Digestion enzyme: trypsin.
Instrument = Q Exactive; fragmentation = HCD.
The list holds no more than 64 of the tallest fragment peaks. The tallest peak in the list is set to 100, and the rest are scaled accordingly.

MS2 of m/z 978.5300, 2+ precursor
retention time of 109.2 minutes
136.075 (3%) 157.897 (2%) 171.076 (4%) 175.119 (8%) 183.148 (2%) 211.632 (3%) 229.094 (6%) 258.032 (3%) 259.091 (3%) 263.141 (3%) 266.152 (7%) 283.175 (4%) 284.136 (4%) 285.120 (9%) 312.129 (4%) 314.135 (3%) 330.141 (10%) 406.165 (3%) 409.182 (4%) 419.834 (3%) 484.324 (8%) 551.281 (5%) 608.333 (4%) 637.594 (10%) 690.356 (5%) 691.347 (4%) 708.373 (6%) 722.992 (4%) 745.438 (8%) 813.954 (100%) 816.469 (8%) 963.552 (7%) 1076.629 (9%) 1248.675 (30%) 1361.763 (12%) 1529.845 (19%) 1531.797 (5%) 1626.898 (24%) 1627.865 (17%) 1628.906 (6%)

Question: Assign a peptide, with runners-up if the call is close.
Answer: GGNTPPALGDLFAGGFPVLR
Posterior probability: 99%

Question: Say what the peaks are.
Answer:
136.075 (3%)[?] 157.897 (2%)[?] 171.076 (4%)[?] 175.119 (8%)[y1] 183.148 (2%)[?] 211.632 (3%)[?] 229.094 (6%)[b3] 258.032 (3%)[?] 259.091 (3%)[?] 263.141 (3%)[?] 266.152 (7%)[internal PPA] 283.175 (4%)[?] 284.136 (4%)[?] 285.120 (9%)[?] 312.129 (4%)[b4-H2O] 314.135 (3%)[?] 330.141 (10%)[b4] 406.165 (3%)[?] 409.182 (4%)[b5-H2O] 419.834 (3%)[?] 484.324 (8%)[y4] 551.281 (5%)[internal PPALGD] 608.333 (4%)[?] 637.594 (10%)[?] 690.356 (5%)[b8-H2O] 691.347 (4%)[b8-NH3] 708.373 (6%)[b8] 722.992 (4%)[?] 745.438 (8%)[y7] 813.954 (100%)[y16 2+] 816.469 (8%)[y8] 963.552 (7%)[y9] 1076.629 (9%)[y10] 1248.675 (30%)[y12] 1361.763 (12%)[y13] 1529.845 (19%)[y15] 1531.797 (5%)[?] 1626.898 (24%)[y16] 1627.865 (17%)[?] 1628.906 (6%)[?]

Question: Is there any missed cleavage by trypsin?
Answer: None present.

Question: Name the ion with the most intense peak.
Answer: At m/z 813.954: y16 2+, corresponding to the last 16 residues (PPALGDLFAGGFPVLR), charge 2+.